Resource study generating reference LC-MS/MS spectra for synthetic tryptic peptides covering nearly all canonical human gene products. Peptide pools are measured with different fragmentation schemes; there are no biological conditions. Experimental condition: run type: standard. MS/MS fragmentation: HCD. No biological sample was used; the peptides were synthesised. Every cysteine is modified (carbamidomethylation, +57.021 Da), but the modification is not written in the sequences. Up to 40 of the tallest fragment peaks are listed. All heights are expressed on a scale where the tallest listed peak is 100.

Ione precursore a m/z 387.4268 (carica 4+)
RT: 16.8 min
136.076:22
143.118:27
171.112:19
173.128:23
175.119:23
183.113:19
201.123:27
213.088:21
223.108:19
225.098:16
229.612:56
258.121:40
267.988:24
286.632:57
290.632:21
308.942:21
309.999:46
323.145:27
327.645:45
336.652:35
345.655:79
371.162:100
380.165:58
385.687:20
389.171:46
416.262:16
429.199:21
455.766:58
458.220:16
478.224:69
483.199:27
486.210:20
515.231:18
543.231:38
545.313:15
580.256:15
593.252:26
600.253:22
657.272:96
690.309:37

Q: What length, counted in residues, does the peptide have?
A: Residue count: 16.

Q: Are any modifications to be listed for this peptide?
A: No modification to report.

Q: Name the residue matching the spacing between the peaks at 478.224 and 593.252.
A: Peak-to-peak difference 115.028; matches aspartate (D), residue mass 115.027.

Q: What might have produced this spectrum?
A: AHGGYGGGLSPDTSDR [99%]

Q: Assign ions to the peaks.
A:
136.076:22 Y immonium
143.118:27 int GL-CO
171.112:19 int GL
173.128:23 int LS-CO
175.119:23 y1
183.113:19 int LS-H2O
201.123:27 int LS
213.088:21 int PD
223.108:19 none
225.098:16 none
229.612:56 none
258.121:40 none
267.988:24 none
286.632:57 none
290.632:21 none
308.942:21 none
309.999:46 none
323.145:27 b4
327.645:45 none
336.652:35 y6-H2O(2+)
345.655:79 y6(2+)
371.162:100 none
380.165:58 y7-H2O(2+)
385.687:20 b9(2+)
389.171:46 y7(2+)
416.262:16 none
429.199:21 b10(2+)
455.766:58 none
458.220:16 none
478.224:69 y4
483.199:27 none
486.210:20 b5
515.231:18 none
543.231:38 b6
545.313:15 none
580.256:15 none
593.252:26 y5
600.253:22 b7
657.272:96 b8
690.309:37 y6

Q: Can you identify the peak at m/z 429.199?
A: The signal at m/z 429.199 is annotated b10(2+): the first 10 residues (AHGGYGGGLS), charge 2+.